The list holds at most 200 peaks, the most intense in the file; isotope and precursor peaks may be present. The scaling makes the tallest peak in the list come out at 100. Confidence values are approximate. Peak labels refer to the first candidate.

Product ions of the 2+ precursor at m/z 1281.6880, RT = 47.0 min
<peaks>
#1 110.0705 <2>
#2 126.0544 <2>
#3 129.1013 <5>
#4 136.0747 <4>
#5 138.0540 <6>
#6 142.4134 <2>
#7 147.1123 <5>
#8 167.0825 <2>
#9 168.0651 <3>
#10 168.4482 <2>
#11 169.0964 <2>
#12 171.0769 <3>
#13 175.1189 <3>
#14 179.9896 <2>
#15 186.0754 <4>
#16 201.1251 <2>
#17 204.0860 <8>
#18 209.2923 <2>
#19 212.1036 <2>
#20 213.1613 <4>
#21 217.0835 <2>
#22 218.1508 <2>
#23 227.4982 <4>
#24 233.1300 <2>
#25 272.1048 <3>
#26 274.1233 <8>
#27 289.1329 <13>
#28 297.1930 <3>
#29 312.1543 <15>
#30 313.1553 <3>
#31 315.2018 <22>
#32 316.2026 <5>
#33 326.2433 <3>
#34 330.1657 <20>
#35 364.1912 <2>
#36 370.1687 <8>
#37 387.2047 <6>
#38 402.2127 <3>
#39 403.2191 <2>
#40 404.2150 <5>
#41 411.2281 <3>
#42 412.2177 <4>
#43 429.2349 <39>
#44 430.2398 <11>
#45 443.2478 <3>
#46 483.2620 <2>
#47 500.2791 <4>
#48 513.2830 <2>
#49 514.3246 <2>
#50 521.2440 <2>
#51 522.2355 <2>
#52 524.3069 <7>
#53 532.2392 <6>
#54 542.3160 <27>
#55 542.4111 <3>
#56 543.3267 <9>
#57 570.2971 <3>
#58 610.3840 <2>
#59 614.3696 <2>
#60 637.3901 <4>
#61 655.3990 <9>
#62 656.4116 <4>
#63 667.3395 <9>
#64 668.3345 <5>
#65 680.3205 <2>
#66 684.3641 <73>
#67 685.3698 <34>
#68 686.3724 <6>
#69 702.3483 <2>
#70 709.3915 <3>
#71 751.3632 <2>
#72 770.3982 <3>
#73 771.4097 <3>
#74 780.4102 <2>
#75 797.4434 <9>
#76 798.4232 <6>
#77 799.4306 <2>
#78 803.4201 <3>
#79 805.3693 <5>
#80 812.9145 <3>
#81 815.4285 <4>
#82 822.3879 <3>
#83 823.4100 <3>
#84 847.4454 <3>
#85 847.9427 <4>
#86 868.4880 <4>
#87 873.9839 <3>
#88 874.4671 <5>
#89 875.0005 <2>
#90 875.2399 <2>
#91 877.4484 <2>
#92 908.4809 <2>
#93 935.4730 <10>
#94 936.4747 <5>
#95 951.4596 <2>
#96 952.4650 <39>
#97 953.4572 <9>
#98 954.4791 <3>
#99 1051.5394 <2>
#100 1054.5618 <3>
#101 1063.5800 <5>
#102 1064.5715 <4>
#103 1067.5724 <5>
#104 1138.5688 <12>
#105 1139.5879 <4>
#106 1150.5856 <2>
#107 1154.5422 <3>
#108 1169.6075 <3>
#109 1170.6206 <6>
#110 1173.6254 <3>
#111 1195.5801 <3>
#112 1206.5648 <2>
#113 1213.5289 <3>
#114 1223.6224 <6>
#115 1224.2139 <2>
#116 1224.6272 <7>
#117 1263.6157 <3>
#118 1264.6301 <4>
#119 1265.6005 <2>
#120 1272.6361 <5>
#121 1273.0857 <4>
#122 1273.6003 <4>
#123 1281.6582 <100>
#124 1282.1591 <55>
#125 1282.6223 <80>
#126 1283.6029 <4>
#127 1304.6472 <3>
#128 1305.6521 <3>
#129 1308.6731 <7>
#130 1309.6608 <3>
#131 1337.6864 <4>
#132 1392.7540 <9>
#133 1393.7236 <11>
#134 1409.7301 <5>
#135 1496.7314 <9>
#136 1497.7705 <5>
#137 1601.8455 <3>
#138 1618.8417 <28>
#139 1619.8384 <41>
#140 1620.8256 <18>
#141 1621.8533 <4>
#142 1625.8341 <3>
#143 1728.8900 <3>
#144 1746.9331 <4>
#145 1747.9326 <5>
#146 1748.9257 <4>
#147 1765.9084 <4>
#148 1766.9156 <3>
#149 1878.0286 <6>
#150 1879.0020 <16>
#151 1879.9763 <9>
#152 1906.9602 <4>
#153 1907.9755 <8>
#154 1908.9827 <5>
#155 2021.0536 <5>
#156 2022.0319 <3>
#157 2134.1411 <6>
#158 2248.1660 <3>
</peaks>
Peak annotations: y1 at 147.1123; y2 at 218.1508; y3 at 315.2018; y5 at 500.2791; y7 at 684.3641; y8 at 797.4434; y9 at 868.4880; y11 at 1054.5618; y14 at 1393.7236; y16 at 1619.8384; y17 at 1747.9326; y17^2 at 874.4671; y18 at 1907.9755; y18^2 at 954.4791; y19 at 2021.0536; y22^2 at 1173.6254; b2 at 217.0835; b3 at 330.1657; b4 at 429.2349; b5 at 542.3160; b6 at 655.3990; b7 at 815.4285; b10 at 1169.6075; b15^2 at 847.9427; b16 at 1765.9084; b17 at 1879.0020; b20 at 2134.1411; b20^2 at 1067.5724; b21 at 2248.1660; y1-H2O at 129.1013; y2-NH3 at 201.1251; y3-H2O at 297.1930; y4-NH3 at 412.2177; y5-NH3 at 483.2620; y6-NH3 at 570.2971; y7-NH3 at 667.3395; y8-NH3 at 780.4102; y16-H2O at 1601.8455; b3-H2O at 312.1543; b4-H2O at 411.2281; b5-H2O at 524.3069; b6-H2O at 637.3901; b14-H2O^2 at 803.4201; a5 at 514.3246; internal PA at 169.0964; internal NP at 212.1036; internal IV at 213.1613; internal LC(+57.02) at 274.1233; internal C(+57.02)K at 289.1329; internal IVL at 326.2433; internal PSAN at 370.1687; internal LLC(+57.02) at 387.2047; b3-H2O iso1 at 313.1553; y3 iso1 at 316.2026; b4 iso1 at 430.2398; y7 iso1 at 685.3698; y7 iso2 at 686.3724; y17 iso1 at 1748.9257; b16 iso1 at 1766.9156; y18 iso1 at 1908.9827
Proposed sequence: DTIVLLC(+57.02)KPEPELN(+0.98)AAIPSANPAK (probable, 85%)
PTMs: carbamidomethylation on C7 and deamidation on N14
Theoretical neutral mass: 2561.3411 Da
Explained intensity: 44%
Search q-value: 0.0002
Protein's organism: Bos taurus
Measured neutral mass: 2561.361 Da
Residues the ladder does not order: D1-T2, P9-E10, P11-L13, N14-A15, P18-S19

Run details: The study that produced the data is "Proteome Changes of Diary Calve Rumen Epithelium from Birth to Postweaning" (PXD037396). This one is from Bos taurus. The digesting enzyme was trypsin. Instrument: Q Exactive HF; fragmentation: HCD.